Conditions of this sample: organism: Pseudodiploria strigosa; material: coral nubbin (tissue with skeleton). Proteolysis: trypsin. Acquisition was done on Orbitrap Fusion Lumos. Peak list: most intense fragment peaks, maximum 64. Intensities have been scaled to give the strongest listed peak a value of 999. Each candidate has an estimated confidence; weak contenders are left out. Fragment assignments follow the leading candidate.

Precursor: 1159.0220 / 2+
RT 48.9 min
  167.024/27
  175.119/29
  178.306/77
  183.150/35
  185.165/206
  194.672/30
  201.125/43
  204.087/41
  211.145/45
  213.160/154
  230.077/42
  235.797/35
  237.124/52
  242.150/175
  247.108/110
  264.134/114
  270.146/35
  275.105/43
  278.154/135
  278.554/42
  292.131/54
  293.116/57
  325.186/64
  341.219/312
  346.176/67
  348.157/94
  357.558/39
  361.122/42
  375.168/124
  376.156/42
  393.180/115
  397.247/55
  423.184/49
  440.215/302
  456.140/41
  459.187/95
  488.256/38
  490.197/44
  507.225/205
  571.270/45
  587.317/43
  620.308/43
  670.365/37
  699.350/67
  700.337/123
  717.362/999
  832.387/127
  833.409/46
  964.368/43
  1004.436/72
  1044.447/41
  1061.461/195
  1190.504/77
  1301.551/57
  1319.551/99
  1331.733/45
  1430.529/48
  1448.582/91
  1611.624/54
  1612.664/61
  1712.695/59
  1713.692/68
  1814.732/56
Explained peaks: y2 +MK 278.154, y3 +D 393.180, y4 +N 507.225, y5 +L 620.308, y6 +P 717.362, y7 +D 832.387, y9 +GD 1004.436, y10 +G 1061.461, y11 +E 1190.504, y12 +E 1319.551, y13 +E 1448.582, y15 +TY 1712.695, b2 +VL 213.160, b3 +Q 341.219, y3-H2O 375.168, y3-NH3 376.156, y4-NH3 490.197, y6-H2O 699.350, y6-NH3 700.337, b5-H2O 587.317, a2 185.165, internal PL-CO 183.150, internal PL 211.145, internal ND 230.077, internal LQ 242.150, internal QY-CO 264.134, internal YE-H2O 275.105, internal QY 292.131, internal YE 293.116, internal PLN 325.186, internal DPLN 440.215, y15 isotope 1713.692
Sequences that fit:
- VLQYTTYEEEGGDDPLNDMK (0.90)
Elemental formula: C99H149N23O39S
Theoretical neutral mass: 2316.0104 Da
Precursor error: +8.2 ppm
Share of listed intensity explained: 73%
Bond coverage: 14 of 19
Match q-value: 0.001
Stretches of unproven order: V1-L2, Y4-T5, T6-Y7, G12-D13, M19-K20